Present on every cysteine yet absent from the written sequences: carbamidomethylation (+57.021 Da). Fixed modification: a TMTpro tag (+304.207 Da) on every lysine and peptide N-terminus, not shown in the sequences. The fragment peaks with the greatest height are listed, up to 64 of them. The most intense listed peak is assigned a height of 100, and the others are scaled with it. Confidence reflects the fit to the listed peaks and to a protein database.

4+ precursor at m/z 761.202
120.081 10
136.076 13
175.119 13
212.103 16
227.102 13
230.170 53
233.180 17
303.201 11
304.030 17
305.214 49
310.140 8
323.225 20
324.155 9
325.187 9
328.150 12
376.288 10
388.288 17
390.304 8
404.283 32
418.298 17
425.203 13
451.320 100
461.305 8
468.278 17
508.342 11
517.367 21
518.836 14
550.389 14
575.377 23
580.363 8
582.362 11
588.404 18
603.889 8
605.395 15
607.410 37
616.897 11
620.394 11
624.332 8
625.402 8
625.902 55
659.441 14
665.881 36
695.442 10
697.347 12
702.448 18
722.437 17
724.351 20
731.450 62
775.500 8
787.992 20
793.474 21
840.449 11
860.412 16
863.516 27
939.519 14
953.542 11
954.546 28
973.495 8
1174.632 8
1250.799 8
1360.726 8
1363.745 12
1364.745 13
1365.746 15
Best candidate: LKGELTPNLHPPETIADGVK, 0.99
Share of listed intensity explained: 46%
Bond coverage: 12 of 19
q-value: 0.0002
From protein: Serine racemase (Srr, Q76EQ0)
Protein positions: 222-241
Residues the ladder does not order: K2-E4, P7-N8, P11-I15
Ion assignments: 451.320: y1, 550.389: y2, 607.410: y3, 722.437: y4, 793.474: y5, 665.881: y10++, 418.298: b1, 518.836: b4++, 575.377: b5++, 1250.799: b6, 625.902: b6++, 731.450: b8++, 787.992: b9++, 616.897: b6-H2O++, 390.304: a1, 310.140: int PET-H2O, 324.155: int PPE, 325.187: int PNL, 328.150: int PET, 425.203: int PPET, 305.214: tag ion

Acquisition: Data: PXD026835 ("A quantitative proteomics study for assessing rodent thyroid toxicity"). This sample is of Rattus norvegicus origin. Sample details: strain: Wistar (RjHan:WI), male; material: liver; fraction: 1. Protease used: trypsin. Instrument: Q Exactive HF (fragmentation by HCD).